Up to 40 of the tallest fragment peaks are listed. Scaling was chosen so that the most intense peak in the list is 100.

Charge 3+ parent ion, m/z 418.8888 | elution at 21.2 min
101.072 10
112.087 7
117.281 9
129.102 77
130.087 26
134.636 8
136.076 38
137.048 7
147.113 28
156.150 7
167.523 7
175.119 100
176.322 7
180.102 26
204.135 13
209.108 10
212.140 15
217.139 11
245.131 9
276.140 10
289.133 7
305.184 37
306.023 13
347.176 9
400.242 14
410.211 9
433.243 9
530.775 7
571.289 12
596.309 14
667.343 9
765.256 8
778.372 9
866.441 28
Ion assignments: 147.113 (y(1) +K); 204.135 (y(2) +G); 305.184 (y(3) +T); 433.243 (y(4) +Q); 596.309 (y(5) +Y); 667.343 (y(6) +A); 866.441 (y(8) +AQ); 571.289 (y(10)++ +M[+15.9949]K); 129.102 (y(1)-H2O); 130.087 (y(1)-NH3); 778.372 (y(7)-NH3); 347.176 (internal M[+15.9949]KA); 101.072 (imm. Q); 136.076 (imm. Y)
First choice: IM[+15.9949]KAQAYQTGK (almost certain, 99%)
Modified residues: oxidation on M2
Elemental formula: C54H91N15O17S
Calculated monoisotopic mass: 1253.6438 Da
Share of listed intensity explained: 52%
Bonds covered: 8 of 10
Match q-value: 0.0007
Measured neutral mass: 1253.645 Da
Order taken from the database: M2-K3, A4-Q5

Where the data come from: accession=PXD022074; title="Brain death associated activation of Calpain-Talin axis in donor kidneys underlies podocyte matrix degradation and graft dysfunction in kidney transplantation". Taxon: Homo sapiens. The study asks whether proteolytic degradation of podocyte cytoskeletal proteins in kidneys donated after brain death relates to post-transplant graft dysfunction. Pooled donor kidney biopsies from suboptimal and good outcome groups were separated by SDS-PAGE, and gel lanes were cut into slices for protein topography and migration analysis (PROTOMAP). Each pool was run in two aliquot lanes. Conditions of this sample: run type: fraction series; material: kidney cortex biopsy, pooled; fraction: gel slice 07. Digested with trypsin. Mass spectrometer used: Q Exactive HF.